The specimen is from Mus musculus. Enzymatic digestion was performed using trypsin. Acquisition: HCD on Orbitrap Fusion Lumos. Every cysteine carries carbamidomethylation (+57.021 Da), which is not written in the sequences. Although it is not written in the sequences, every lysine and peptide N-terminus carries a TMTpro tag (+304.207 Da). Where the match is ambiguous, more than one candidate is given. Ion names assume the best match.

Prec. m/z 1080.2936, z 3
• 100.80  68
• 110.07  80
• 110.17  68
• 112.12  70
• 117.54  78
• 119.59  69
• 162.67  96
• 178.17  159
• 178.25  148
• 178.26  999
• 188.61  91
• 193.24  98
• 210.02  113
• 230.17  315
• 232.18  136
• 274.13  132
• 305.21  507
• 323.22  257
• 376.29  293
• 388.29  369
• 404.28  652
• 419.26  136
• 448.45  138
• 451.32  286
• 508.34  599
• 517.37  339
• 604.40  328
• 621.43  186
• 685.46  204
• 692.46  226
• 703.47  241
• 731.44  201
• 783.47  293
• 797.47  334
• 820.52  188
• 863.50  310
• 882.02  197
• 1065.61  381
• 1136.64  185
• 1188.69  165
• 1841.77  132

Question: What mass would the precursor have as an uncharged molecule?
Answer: The expression (m/z − 1.00728) × 3 evaluates to 3237.859 Da.

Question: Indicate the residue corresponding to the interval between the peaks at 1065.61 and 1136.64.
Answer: For a gap of 71.03, the match is alanine (A), with residue mass 71.04.

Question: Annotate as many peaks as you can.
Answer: [(451.32, "y1+ +K"), (508.34, "y2+ +G"), (621.43, "y3+ +L"), (692.46, "y4+ +A"), (820.52, "y5+ +Q"), (1065.61, "y8+ +GGM"), (1136.64, "y9+ +A"), (1188.69, "y18++"), (404.28, "b1+ +V"), (517.37, "b2+ +L"), (604.40, "b3+ +S"), (703.47, "b4+ +V"), (863.50, "b5+ +C"), (797.47, "b9++"), (685.46, "b4-H2O+"), (376.29, "a1+"), (731.44, "int PSNK"), (305.21, "intact tag")]

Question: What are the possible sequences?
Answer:
- VLSVCPSNKPAIVEAGGMQALGK (prob. 0.99)

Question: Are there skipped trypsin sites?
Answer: Zero.